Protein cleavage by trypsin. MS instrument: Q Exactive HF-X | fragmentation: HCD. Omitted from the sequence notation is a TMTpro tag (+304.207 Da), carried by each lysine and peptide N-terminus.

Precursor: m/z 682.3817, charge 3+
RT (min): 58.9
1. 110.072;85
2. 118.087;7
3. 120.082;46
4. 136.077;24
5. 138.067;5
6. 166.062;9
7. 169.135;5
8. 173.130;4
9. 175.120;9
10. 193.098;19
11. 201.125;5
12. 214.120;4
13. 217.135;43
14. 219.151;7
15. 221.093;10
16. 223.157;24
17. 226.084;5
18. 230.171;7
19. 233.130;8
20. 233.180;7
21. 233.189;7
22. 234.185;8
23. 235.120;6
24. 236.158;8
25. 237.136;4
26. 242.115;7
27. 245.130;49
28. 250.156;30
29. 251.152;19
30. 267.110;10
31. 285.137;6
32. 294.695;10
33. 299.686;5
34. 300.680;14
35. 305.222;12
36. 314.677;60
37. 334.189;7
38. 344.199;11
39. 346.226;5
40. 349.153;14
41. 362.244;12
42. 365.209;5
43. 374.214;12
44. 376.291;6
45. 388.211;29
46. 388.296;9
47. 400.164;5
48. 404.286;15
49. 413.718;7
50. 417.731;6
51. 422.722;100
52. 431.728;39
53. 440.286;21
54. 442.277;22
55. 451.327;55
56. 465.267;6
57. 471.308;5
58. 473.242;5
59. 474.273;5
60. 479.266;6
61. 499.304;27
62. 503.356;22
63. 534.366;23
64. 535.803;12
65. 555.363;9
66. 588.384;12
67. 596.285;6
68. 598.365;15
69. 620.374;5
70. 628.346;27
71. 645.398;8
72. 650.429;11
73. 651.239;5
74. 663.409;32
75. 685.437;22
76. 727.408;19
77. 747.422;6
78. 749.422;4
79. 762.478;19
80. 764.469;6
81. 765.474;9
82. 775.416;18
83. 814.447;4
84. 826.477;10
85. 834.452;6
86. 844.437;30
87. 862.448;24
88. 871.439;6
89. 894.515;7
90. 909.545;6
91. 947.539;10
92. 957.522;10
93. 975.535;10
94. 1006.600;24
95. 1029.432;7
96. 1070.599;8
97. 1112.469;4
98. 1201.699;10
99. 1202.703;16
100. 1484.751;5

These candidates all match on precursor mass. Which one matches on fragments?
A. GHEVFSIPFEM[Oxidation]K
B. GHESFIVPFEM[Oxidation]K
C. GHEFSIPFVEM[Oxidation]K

C
Ion matches (b and y): 8 for A, 13 for B and 16 for C.

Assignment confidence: 0.99
Matched peaks:
y1	451.327
y2	598.365
y2^2+	299.686
y3	727.408
y4	826.477
y6	1070.599
y6^2+	535.803
b1	362.244
b2	499.304
b2^2+	250.156
b3	628.346
b3^2+	314.677
b4	775.416
b4^2+	388.211
b5	862.448
b5^2+	431.728
b6	975.535
y2-CH4SO	534.366
y3-CH4SO	663.409
y4-CH4SO	762.478
y5-CH4SO	909.545
y6-CH4SO	1006.600
b5-H2O	844.437
b5-H2O^2+	422.722
b6-H2O	957.522
b6-H2O^2+	479.266
a2	471.308
a4	747.422
a5	834.452
a6	947.539
internal SI-CO	173.130
internal SI	201.125
internal PF-CO	217.135
internal PF	245.130
internal HE	267.110
internal PFV	344.199
imm H	110.072
imm F	120.082